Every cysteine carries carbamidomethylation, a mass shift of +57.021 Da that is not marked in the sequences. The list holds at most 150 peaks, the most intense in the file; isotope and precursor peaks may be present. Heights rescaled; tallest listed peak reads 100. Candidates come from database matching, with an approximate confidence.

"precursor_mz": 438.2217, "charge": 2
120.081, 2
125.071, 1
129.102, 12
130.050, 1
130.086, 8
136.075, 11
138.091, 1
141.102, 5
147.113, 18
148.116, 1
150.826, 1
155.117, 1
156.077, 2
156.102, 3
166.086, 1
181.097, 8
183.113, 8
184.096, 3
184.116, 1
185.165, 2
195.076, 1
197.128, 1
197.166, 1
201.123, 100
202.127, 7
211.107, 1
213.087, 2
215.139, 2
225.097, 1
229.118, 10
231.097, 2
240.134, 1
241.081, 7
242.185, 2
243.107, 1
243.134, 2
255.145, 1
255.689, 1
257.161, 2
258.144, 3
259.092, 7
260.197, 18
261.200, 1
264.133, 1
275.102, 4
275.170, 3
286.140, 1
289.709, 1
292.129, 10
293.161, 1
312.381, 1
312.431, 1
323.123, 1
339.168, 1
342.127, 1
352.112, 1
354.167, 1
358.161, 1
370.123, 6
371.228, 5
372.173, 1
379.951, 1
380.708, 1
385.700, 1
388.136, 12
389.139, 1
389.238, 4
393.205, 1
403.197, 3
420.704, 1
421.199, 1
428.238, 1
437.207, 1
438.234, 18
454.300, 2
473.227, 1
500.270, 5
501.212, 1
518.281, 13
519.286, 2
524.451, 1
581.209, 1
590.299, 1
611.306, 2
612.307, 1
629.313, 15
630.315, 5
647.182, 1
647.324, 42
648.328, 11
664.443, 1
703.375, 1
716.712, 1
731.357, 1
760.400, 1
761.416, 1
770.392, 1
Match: DLEEELK
Confidence: 99%
Modifications: none
Monoisotopic mass: 874.4284 Da
Precursor error: +0.5 ppm
Bonds covered: 6 of 6
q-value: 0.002
Assignments: 147.11 y_1; 260.20 y_2; 389.24 y_3; 518.28 y_4; 647.32 y_5; 760.40 y_6; 380.71 y_6 2+; 229.12 b_2; 358.16 b_3; 129.10 y_1-H2O; 130.09 y_1-NH3; 242.19 y_2-H2O; 371.23 y_3-H2O; 500.27 y_4-H2O; 629.31 y_5-H2O; 211.11 b_2-H2O; 201.12 a_2; 215.14 internal LE-CO; 231.10 internal EE-CO; 241.08 internal EE-H2O; 243.13 internal LE; 259.09 internal EE; 354.17 internal LEE-H2O; 370.12 internal EEE-H2O; 372.17 internal LEE; 388.14 internal EEE; 148.12 y_1 isotope; 202.13 a_2 isotope; 261.20 y_2 isotope; 389.14 internal EEE isotope; 519.29 y_4 isotope; 630.32 y_5-H2O isotope; 648.33 y_5 isotope

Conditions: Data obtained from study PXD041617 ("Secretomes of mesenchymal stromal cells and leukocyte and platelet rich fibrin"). Sample source (organism): Homo sapiens. The sample: material: L-PRF conditioned medium; extract: conditioned medium, 3 kDa ultrafiltration. The sample was digested using trypsin. Which instrument and fragmentation? LTQ Orbitrap Elite and HCD.